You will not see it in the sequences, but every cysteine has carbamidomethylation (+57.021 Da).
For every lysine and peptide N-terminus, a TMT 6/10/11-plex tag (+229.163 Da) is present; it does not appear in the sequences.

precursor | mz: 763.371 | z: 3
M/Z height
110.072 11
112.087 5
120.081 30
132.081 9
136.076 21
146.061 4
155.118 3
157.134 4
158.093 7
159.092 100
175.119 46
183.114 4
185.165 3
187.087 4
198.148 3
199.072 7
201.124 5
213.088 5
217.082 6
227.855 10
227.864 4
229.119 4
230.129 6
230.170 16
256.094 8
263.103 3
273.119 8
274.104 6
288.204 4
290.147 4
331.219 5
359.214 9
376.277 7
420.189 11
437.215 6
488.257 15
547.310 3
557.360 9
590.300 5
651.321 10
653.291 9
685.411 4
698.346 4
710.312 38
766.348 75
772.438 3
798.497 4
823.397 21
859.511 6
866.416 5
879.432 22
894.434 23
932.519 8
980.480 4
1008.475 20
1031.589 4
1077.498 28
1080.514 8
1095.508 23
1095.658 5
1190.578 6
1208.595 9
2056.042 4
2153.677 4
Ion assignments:
* 175.119 = y1 +R
* 290.147 = y2 +D
* 437.215 = y3 +F
* 653.291 = y5 +SE
* 710.312 = y6 +G
* 823.397 = y7 +I
* 894.434 = y8 +A
* 1080.514 = y9 +W
* 359.214 = b1 +E
* 488.257 = b2 +E
* 651.321 = b3 +Y
* 766.348 = b4 +D
* 879.432 = b5 +L
* 1008.475 = b6 +E
* 1095.508 = b7 +S
* 1208.595 = b8 +L
* 158.093 = y1-NH3
* 273.119 = y2-NH3
* 420.189 = y3-NH3
* 1077.498 = b7-H2O
* 1190.578 = b8-H2O
* 331.219 = a1
* 980.480 = a6
* 183.114 = int(SL-H2O)
* 199.072 = int(ES-H2O)
* 201.124 = int(SL)
* 217.082 = int(ES)
* 229.119 = int(DL)
* 256.094 = int(GSE-H2O)
* 263.103 = int(FD)
* 274.104 = int(GSE)
* 112.087 = imm. R-NH3
* 120.081 = imm. F
* 136.076 = imm. Y
* 159.092 = imm. W
* 230.170 = whole tag
Peptide matches:
1. EEYDLESLWAIGSEFDR - 0.99
Mods: only the fixed ones
Formula: C100[13C]4H151N22[15N]O35
Theoretical neutral mass: 2287.0847 Da
Bond coverage: 15 of 16
Species: Drosophila melanogaster
Stretches of unproven order: S13-E14

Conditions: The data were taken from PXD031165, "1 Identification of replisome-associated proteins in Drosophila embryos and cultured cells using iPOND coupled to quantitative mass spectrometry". Origin (species): Drosophila melanogaster. Recorded for this sample: extract: iPOND streptavidin pull-down of EdU-labelled nascent chromatin; multiplexed conditions: EdU pulse and thymidine chase replicates. Proteolysis was carried out with trypsin. The technique used to fragment the peptides was HCD.